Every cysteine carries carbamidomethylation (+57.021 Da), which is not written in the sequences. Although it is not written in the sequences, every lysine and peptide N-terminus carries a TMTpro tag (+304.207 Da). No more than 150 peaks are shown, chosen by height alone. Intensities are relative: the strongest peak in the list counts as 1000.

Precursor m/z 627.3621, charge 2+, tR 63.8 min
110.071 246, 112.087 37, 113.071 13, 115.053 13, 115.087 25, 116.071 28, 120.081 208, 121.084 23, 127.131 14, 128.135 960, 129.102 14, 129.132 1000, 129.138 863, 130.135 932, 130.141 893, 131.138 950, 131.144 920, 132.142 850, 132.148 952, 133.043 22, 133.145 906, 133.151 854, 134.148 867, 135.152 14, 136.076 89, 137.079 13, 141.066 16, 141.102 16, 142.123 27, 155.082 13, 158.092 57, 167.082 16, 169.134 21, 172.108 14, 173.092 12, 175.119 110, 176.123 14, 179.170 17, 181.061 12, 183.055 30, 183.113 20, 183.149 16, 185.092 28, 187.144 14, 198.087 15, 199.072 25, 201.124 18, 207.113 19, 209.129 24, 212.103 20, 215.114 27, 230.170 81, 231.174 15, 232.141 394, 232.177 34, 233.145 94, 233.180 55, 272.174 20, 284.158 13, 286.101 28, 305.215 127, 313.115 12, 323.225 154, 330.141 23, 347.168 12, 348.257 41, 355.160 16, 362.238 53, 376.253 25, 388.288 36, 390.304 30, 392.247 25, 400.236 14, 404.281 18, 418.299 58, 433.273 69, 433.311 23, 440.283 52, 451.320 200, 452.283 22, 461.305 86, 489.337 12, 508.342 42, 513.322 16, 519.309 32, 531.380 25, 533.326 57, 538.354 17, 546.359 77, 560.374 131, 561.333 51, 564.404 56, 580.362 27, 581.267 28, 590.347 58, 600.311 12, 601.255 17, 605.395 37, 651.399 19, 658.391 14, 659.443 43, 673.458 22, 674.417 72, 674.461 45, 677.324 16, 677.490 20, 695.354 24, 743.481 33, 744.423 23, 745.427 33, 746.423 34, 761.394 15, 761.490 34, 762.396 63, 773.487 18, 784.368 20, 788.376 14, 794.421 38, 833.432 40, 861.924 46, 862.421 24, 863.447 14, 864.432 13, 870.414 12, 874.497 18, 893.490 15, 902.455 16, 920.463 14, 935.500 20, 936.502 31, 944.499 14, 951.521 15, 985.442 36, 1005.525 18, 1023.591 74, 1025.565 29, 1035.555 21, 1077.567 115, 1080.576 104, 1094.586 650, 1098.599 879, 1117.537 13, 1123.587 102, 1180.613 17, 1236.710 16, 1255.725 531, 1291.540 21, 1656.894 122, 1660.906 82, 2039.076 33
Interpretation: GVVISFDGR [0.98]
Modifications: only the fixed ones | Formula: C50[13C]7H93N13[15N]2O16 | Theoretical neutral mass: 1252.7100 Da | Protein: Phosphoglucomutase 2 (Pgm2, F7FLB2)
Fragment assignments: 112.087 = imm(R-NH3), 120.081 = imm(F), 121.084 = imm(F) M+1, 127.131 = reporter, 128.135 = reporter, 129.132 = reporter, 129.138 = reporter, 130.135 = reporter, 130.141 = reporter, 131.138 = reporter, 131.144 = reporter, 132.142 = reporter, 132.148 = reporter, 133.145 = reporter, 133.151 = reporter, 134.148 = reporter, 135.152 = reporter, 158.092 = y1-NH3, 175.119 = y1, 176.123 = y1 M+1, 215.114 = y2-NH3, 232.141 = y2, 233.145 = y2 M+1, 305.215 = cleaved tag, 330.141 = y3-NH3, 347.168 = y3, 362.238 = b1, 433.311 = a2, 461.305 = b2, 560.374 = b3, 581.267 = y5, 673.458 = b4, 677.324 = y6-NH3

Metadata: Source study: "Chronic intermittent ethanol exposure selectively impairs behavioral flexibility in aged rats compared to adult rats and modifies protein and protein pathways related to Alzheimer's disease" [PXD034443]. Species sampled: Rattus norvegicus. Sample details: material: hippocampus; time: aged (70 weeks old at start); tmt mix: ethanol gavage and water gavage rats; fraction: 7. Proteolytic enzyme: trypsin. Tandem mass spectra were obtained on Q Exactive HF.